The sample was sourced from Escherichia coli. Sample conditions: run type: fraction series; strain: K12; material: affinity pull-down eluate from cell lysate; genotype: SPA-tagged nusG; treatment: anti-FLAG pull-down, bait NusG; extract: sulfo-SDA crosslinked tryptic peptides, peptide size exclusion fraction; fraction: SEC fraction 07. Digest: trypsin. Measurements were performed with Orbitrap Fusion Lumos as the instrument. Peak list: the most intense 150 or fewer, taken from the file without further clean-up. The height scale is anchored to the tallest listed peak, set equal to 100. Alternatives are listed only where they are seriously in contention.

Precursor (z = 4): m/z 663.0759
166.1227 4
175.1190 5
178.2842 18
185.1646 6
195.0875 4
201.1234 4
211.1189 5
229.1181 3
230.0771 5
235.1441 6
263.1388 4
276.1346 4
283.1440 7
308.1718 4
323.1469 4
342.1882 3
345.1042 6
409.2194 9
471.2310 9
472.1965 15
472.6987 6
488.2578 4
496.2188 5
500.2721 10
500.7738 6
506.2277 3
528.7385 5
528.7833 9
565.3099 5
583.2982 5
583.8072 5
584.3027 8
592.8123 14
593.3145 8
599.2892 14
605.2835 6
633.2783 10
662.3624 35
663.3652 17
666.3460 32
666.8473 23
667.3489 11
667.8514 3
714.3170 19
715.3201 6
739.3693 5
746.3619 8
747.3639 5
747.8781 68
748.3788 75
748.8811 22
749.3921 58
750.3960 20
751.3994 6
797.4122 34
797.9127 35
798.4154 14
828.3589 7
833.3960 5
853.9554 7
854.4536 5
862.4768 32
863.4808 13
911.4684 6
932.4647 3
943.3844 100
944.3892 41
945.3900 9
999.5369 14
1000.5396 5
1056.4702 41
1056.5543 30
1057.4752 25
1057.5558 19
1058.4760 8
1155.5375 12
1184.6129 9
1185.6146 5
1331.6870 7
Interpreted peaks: 175.1190: y1, 409.2194: y3, 565.3099: y5, 749.3921: y7, 862.4768: y8, 999.5369: y9, 500.2721: y9++, 1056.5543: y10, 528.7833: y10++, 1184.6129: y11, 592.8123: y11++, 1331.6870: y12, 666.3460: y12++, 747.8781: y13++, 797.4122: y14++, 853.9554: y15++, 911.4684: y16++, 342.1882: b3, 471.2310: b4, 599.2892: b5, 714.3170: b6, 828.3589: b8, 943.3844: b9, 472.1965: b9++, 1056.4702: b10, 528.7385: b10++, 1155.5375: b11, 583.8072: y11-H2O++, 584.3027: y11-NH3++, 739.3693: y13-NH3++, 211.1189: b2-NH3, 195.0875: int. GH, 201.1234: int. IS, 229.1181: int. DL, 230.0771: int. DGG, 235.1441: int. VY-CO, 263.1388: int. VY, 276.1346: int. FQ, 308.1718: int. GHI, 323.1469: int. QGH, 345.1042: int. DGGD, 496.2188: int. YFQG, 472.6987: b9++ isotope, 500.7738: y9++ isotope, 593.3145: y11++ isotope, 666.8473: y12++ isotope, 667.3489: y12++ 2nd isotope, 667.8514: y12++ 3rd isotope, 715.3201: b6 isotope, 748.3788: y13++ isotope, 748.8811: y13++ 2nd isotope, 750.3960: y7 isotope, 751.3994: y7 2nd isotope, 797.9127: y14++ isotope, 798.4154: y14++ 2nd isotope, 854.4536: y15++ isotope, 863.4808: y8 isotope, 944.3892: b9 isotope, 945.3900: b9 2nd isotope, 1000.5396: y9 isotope, 1057.4752: b10 isotope, 1057.5558: y10 isotope, 1058.4760: b10 2nd isotope, 1185.6146: y11 isotope
Call: ARNEQDGGDLVYFQGHISPGVYAR (99%)
Formula: C116H173N35O37
Error: +0.5 ppm
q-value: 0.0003
From protein: Pyruvate dehydrogenase E1 component (aceE, P0AFG9)
Location: 128-151
Organism: Escherichia coli